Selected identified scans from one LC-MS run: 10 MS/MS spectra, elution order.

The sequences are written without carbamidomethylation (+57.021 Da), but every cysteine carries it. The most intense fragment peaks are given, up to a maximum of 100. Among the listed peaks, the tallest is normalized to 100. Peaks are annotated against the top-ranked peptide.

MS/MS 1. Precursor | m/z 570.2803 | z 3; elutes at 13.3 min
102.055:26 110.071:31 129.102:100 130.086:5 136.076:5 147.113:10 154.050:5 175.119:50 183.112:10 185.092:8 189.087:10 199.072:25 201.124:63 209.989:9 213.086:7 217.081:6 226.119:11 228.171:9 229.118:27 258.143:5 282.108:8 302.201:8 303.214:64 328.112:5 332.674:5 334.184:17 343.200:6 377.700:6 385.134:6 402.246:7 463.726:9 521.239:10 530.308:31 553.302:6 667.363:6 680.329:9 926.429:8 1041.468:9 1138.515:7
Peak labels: 175.119 y1; 402.246 y3; 530.308 y4; 667.363 y5; 334.184 y5++; 377.700 y6++; 463.726 y8++; 1041.468 y9; 521.239 y9++; 1138.515 y10; 229.118 b2; 553.302 b5-H2O; 102.055 a1; 201.124 a2; 185.092 int(DP-CO); 213.086 int(DP); 228.171 int(VK); 328.112 int(DPD); 343.200 int(VKD); 385.134 int(DPDG); 110.071 imm. H
Suggested sequence: EVVKDPDGDSHQNIR, secure, 99%

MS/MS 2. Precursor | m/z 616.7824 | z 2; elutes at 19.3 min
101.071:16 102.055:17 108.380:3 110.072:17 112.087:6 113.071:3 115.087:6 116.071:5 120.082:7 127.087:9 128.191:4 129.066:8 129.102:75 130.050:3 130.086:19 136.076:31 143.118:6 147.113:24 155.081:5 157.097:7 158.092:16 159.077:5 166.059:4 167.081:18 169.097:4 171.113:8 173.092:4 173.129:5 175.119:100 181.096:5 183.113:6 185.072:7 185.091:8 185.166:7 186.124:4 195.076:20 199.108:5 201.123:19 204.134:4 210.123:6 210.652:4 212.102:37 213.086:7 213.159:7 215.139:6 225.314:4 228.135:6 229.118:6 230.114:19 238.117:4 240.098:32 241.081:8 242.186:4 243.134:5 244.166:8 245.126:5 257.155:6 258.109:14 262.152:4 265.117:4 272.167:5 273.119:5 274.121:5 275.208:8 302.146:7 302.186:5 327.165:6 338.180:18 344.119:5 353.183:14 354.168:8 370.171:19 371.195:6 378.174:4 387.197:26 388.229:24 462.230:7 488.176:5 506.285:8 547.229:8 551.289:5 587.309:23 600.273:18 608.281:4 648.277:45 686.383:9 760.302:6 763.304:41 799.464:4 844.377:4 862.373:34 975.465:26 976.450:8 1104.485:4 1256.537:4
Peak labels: 175.119 y1; 387.197 y3; 547.229 y4; 648.277 y5; 763.304 y6; 862.373 y7; 975.465 y8; 258.109 b2; 371.195 b3; 158.092 y1-NH3; 273.119 y2-NH3; 370.171 y3-NH3; 240.098 b2-H2O; 241.081 b2-NH3; 353.183 b3-H2O; 354.168 b3-NH3; 101.071 a1; 230.114 a2; 102.055 imm. E; 112.087 imm. R-NH3
Suggested sequence: QELVDTCPDR, secure, 99%

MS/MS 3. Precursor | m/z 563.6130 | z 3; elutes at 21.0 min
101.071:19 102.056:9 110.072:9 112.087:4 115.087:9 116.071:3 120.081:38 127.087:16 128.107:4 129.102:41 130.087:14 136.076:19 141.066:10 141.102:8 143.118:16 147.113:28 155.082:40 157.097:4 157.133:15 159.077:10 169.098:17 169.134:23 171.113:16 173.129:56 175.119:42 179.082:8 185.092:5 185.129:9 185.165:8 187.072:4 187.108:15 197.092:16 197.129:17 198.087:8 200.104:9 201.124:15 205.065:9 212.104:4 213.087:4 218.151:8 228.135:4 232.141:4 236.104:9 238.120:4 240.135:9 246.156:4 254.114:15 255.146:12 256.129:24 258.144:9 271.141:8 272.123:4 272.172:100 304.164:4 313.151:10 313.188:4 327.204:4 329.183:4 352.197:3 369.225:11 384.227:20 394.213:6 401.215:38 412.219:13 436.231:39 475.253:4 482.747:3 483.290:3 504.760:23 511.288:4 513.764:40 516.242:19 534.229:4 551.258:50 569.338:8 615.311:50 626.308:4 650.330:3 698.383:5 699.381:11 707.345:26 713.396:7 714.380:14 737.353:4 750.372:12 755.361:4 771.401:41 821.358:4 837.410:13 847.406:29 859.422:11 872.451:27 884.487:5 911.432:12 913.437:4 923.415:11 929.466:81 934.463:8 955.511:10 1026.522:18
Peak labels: 147.113 y1; 218.151 y2; 475.253 y4; 750.372 y6; 837.410 y7; 934.463 y8; 185.129 b2; 313.188 b3; 384.227 b4; 755.361 b8; 129.102 y1-H2O; 130.087 y1-NH3; 201.124 y2-NH3; 329.183 y3-NH3; 516.242 y9-H2O++; 737.353 b8-H2O; 157.133 a2; 101.071 imm. Q; 102.056 imm. E; 120.081 imm. F
Suggested sequence: LAQAAANDPSFQEQAK, probable, 90%
Probably mixed in: VPGTGVVDEPR, 2+, precursor 563.30. Ions: 175.119 y1; 197.129 b2; 272.172 y2; 401.215 y3; 412.219 b5; 511.288 b6; 615.311 y5; 714.380 y6; 771.401 y7; 872.451 y8; 929.466 y9; 1026.522 y10

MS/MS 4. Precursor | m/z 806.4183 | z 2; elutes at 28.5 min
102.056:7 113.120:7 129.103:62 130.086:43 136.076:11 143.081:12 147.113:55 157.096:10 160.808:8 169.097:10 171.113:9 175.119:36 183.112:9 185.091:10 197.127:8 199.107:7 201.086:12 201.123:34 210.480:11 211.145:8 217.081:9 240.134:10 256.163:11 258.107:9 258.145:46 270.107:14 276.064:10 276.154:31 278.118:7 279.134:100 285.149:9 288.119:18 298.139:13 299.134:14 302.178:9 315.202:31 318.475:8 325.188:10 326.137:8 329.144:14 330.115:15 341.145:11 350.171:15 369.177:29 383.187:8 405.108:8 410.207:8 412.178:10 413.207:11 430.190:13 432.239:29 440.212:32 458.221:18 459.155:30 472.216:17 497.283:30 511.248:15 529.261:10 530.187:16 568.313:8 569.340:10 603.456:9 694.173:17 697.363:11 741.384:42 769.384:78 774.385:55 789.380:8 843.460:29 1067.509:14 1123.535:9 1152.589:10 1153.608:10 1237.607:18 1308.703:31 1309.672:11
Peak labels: 147.113 y1; 276.154 y2; 432.239 y4; 843.460 y8; 472.216 b4; 769.384 b7; 1067.509 b10; 1237.607 b12; 129.103 y1-H2O; 130.086 y1-NH3; 258.145 y2-H2O; 1308.703 y13-H2O; 1309.672 y13-NH3; 102.056 a1; 741.384 a7; 299.134 int(PSN)
Suggested sequence: ERGEPTVPSNLGVEK, secure, 98%

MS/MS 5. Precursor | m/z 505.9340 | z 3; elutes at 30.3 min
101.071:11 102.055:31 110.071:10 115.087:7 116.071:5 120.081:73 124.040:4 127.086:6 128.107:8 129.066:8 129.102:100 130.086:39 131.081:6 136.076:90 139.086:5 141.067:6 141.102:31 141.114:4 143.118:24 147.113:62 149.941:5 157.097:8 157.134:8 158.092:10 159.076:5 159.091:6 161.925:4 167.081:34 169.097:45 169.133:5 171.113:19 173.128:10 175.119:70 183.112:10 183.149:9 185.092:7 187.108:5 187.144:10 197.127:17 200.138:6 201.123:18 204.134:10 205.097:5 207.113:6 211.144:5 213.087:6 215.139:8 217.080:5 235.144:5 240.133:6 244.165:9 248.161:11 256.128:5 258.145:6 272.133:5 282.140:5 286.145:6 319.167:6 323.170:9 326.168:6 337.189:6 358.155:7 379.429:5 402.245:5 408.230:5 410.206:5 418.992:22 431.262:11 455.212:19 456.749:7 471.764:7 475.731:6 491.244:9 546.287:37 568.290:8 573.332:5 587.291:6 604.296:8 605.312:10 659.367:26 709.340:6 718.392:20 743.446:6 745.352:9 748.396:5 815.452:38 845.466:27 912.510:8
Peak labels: 147.113 y1; 248.161 y2; 605.312 y5; 718.392 y6; 815.452 y7; 408.230 y7++; 912.510 y8; 456.749 y8++; 200.138 b2; 604.296 b6; 129.102 y1-H2O; 130.086 y1-NH3; 116.071 y2-NH3++; 183.112 b2-NH3; 102.055 imm. E
Suggested sequence: AKESTSPPLDELTK, secure, 99%

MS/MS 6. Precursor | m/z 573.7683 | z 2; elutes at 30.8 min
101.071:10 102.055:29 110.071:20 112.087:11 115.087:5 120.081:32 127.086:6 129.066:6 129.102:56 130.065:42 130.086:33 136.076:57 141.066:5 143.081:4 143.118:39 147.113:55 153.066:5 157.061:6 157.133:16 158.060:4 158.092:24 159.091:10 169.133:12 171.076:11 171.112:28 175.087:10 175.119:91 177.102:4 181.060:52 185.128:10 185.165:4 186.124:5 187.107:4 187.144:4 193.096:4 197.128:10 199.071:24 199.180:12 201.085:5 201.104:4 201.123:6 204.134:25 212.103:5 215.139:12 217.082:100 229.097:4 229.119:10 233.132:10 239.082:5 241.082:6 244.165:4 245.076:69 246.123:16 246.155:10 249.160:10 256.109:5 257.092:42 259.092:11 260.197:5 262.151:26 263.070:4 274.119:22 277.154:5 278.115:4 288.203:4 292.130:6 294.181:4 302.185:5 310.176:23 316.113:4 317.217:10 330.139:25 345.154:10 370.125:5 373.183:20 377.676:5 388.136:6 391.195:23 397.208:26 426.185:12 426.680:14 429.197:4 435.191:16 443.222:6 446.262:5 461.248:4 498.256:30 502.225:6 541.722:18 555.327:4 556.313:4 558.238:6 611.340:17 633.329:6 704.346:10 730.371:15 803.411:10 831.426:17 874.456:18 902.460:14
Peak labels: 147.113 y1; 310.176 y2; 397.208 y3; 498.256 y4; 611.340 y5; 831.426 y7; 902.460 y8; 245.076 b2; 316.113 b3; 129.102 y1-H2O; 130.086 y1-NH3; 443.222 y8-NH3++; 217.082 a2; 292.130 int(AGY); 102.055 imm. E; 136.076 imm. Y
Suggested sequence: DEAGYITSYK, secure, 99%

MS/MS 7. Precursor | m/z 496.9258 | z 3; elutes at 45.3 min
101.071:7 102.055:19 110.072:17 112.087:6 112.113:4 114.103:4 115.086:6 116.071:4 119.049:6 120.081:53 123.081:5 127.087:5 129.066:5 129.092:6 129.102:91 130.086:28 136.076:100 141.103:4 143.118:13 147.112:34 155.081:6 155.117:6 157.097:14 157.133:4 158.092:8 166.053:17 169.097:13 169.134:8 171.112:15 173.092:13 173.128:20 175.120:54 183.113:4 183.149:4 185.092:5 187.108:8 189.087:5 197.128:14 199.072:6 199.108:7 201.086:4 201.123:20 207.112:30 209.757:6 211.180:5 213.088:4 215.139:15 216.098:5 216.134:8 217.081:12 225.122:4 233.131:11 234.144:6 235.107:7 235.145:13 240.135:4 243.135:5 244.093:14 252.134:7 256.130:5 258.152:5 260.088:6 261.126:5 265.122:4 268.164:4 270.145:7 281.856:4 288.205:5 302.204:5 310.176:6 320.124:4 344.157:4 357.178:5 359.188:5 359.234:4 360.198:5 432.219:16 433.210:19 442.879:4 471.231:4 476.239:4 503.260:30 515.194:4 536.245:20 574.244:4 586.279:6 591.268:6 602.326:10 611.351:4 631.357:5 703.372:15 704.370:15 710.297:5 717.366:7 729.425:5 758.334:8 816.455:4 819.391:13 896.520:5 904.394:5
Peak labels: 175.120 y1; 432.219 y4; 503.260 y5; 252.134 y5++; 602.326 y6; 703.372 y7; 816.455 y8; 574.244 b6; 158.092 y1-NH3; 344.157 y3-NH3; 185.092 b2-H2O; 256.130 b3-H2O; 101.071 imm. Q; 102.055 imm. E; 112.087 imm. R-NH3
Suggested sequence: TTAGQDVLTVAAGER, probable, 90%

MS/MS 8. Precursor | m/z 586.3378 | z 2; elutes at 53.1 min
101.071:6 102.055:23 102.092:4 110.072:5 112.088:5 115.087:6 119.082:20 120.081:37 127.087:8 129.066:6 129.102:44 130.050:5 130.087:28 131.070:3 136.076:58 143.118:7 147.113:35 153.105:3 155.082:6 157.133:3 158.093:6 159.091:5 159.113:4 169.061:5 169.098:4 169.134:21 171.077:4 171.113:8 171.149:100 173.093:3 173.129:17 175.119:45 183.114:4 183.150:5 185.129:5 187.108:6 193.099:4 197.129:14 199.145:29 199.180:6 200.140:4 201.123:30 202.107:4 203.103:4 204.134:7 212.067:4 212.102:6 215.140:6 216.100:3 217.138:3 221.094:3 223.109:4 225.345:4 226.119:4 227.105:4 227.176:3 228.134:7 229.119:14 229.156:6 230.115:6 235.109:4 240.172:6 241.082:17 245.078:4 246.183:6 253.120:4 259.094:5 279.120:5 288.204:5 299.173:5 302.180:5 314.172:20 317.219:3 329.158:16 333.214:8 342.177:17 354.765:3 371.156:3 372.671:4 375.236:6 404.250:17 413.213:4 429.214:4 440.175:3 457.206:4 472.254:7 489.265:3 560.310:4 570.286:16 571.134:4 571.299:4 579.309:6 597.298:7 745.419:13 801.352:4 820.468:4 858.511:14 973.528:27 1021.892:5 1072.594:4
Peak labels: 147.113 y1; 246.183 y2; 333.214 y3; 404.250 y4; 745.419 y7; 858.511 y8; 973.528 y9; 1072.594 y10; 199.145 b2; 314.172 b3; 129.102 y1-H2O; 130.087 y1-NH3; 229.156 y2-NH3; 171.149 a2; 299.173 int(NLA); 342.177 int(LNN); 413.213 int(NNLA); 457.206 int(DLNN)
Suggested sequence: VVDLNNLASVK, secure, 99%

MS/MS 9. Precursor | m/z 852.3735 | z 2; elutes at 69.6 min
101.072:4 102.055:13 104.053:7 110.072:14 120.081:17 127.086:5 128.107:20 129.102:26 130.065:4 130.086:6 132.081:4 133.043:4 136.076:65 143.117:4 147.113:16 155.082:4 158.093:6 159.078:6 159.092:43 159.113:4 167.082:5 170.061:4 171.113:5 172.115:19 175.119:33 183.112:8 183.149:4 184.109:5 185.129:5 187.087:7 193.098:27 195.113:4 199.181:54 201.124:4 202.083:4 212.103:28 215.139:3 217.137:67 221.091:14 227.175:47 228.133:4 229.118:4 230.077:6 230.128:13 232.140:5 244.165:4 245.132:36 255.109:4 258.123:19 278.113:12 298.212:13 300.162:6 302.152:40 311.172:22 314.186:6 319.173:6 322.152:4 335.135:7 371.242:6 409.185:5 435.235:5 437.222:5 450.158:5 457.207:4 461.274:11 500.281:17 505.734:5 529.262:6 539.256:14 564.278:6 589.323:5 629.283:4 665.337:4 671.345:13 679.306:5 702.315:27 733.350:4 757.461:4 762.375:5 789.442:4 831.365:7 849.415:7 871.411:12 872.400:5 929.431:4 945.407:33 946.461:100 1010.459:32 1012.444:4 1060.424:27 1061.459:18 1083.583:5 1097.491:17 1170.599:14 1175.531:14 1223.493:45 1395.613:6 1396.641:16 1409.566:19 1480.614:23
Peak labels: 175.119 y1; 322.152 y2; 435.235 y3; 564.278 y4; 679.306 y5; 457.207 y7++; 1010.459 y8; 505.734 y8++; 245.132 b2; 302.152 b3; 158.093 y1-NH3; 371.242 y3-CH4SO; 500.281 y4-CH4SO; 762.375 y6-CH4SO; 946.461 y8-CH4SO; 1175.531 y10-CH4SO; 1395.613 y12-CH4SO; 217.137 a2; 335.135 int(GYN); 450.158 int(GYND); 102.055 imm. E; 104.053 imm. M; 120.081 imm. F; 136.076 imm. Y
Suggested sequence: MLGYNDPSFDELM(ox)R, secure, 99%

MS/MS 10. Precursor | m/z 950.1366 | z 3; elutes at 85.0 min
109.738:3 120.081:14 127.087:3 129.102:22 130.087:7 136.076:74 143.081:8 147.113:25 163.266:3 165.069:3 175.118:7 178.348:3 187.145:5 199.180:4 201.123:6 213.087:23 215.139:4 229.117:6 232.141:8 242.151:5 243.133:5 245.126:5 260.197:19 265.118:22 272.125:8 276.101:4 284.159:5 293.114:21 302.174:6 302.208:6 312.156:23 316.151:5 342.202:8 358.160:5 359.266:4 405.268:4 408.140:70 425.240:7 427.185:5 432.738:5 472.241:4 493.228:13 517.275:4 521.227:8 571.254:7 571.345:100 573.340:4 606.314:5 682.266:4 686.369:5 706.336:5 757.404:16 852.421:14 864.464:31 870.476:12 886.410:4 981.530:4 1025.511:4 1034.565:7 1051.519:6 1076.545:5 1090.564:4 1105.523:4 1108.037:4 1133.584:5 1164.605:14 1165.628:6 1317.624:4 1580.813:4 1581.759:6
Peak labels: 147.113 y1; 260.197 y2; 359.266 y3; 571.345 y5; 686.369 y6; 757.404 y7; 870.476 y8; 1051.519 y19++; 1108.037 y20++; 1164.605 y21++; 293.114 b2; 408.140 b3; 521.227 b4; 1317.624 b11; 852.421 b15++; 129.102 y1-H2O; 130.087 y1-NH3; 981.530 y9-NH3; 265.118 a2; 493.228 a4; 201.123 int(IS); 213.087 int(PD); 229.117 int(DL); 242.151 int(QL); 276.101 int(M(ox)Q); 312.156 int(PDV); 316.151 int(ISD); 342.202 int(DLL); 358.160 int(EDL); 425.240 int(PDVI); 427.185 int(DPDV); 136.076 imm. Y
Suggested sequence: YEDLLISDRPDVSEAM(ox)QLADPDVIK, secure, 99%

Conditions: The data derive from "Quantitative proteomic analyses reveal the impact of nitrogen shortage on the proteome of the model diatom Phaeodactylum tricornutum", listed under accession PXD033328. The sample was taken from Phaeodactylum tricornutum. The study provides a reference proteome of the model diatom Phaeodactylum tricornutum under nitrogen shortage. Cells were grown for 7 days in triplicate flasks in nitrogen-rich (10N10P) or nitrate-free (00N10P) artificial seawater medium, and proteomes were compared by label-free quantitative proteomics. Sample details: strain: Pt1 CCMP2561; material: cells; time: 7 days. Digestion enzyme: trypsin. Fragmentation: HCD; instrument: Q Exactive HF.